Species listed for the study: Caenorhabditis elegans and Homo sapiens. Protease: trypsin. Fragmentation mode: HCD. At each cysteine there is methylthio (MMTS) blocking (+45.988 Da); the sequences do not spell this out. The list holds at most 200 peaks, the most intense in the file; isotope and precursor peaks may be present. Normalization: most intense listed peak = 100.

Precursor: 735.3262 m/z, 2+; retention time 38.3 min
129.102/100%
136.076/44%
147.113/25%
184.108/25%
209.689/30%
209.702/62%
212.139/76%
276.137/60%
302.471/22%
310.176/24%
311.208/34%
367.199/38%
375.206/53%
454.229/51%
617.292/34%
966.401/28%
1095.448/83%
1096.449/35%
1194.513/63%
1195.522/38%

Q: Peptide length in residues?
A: Peptide length = 12 residues.

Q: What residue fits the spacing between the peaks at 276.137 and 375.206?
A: Measured gap 99.069 versus residue mass 99.068: a match to valine (V).

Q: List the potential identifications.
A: M(ox)KVETCVYSGYK
Confidence: 99%

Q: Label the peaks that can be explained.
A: 129.102 y1-H2O, 136.076 immonium Y, 147.113 y1, 212.139 b2-CH4SO, 276.137 b2, 310.176 y2, 311.208 b3-CH4SO, 367.199 y3, 375.206 b3, 454.229 y4, 617.292 y5, 966.401 y8, 1095.448 y9, 1096.449 y9 isotope, 1194.513 y10, 1195.522 y10 isotope

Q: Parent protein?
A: Large ribosomal subunit protein eL24 (rpl-24, O01868, Caenorhabditis elegans), residues 1 to 12.